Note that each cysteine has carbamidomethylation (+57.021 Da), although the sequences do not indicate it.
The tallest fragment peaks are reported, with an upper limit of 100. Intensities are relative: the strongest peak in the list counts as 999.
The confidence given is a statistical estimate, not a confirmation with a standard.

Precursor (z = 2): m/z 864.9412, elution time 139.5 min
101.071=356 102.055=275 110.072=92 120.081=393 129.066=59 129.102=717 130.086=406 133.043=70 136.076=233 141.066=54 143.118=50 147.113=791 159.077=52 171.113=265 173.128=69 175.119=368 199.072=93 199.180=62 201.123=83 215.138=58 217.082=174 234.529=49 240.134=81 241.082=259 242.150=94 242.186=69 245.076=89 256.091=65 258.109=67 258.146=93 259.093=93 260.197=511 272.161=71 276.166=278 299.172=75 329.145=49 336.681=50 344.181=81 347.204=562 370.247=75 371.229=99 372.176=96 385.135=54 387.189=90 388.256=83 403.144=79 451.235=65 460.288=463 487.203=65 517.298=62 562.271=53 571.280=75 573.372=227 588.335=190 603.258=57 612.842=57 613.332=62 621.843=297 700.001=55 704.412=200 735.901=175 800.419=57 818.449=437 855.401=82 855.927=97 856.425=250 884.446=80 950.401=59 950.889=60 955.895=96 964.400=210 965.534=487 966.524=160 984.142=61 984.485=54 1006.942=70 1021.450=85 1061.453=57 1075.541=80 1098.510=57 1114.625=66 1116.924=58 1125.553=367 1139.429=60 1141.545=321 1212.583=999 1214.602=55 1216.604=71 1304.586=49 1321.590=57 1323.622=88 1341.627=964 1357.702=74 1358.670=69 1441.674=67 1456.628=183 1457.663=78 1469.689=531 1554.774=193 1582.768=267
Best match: [Acetyl]-SELDQLRQEAEQLK [0.99]
Modifications: acetylation on the N-terminus | Intensity explained: 53% | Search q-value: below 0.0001 | Protein: Guanine nucleotide-binding protein G(I)/G(S)/G(T) subunit beta-1 (GNB1, P62873) | Protein positions: 2-15 | Protein's organism: Homo sapiens | Order taken from the database: L6-R7, Q8-E9
Peak labels:
147.113: y1
260.197: y2
388.256: y3
517.298: y4
588.335: y5
1114.625: y9
621.843: y10++
1357.702: y11
735.901: y12++
800.419: y13++
259.093: b2
372.176: b3
487.203: b4
884.446: b7
1141.545: b9
571.280: b9++
1212.583: b10
1341.627: b11
1469.689: b12
1582.768: b13
129.102: y1-H2O
130.086: y1-NH3
242.186: y2-H2O
370.247: y3-H2O
371.229: y3-NH3
612.842: y10-H2O++
613.332: y10-NH3++
241.082: b2-H2O
562.271: b9-H2O++
1323.622: b11-H2O
102.055: a1
344.181: a3
1554.774: a13
856.425: prec-NH3++
242.150: int(QL)
258.109: int(QE)
329.145: int(QEA)
101.071: Imm-Q

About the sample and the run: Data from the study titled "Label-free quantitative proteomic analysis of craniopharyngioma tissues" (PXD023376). Sample species: Homo sapiens. Sample details: material: tumor tissue; clinical group: adamantinomatous craniopharyngioma. Protease: trypsin. Measured on Q Exactive Plus (HCD).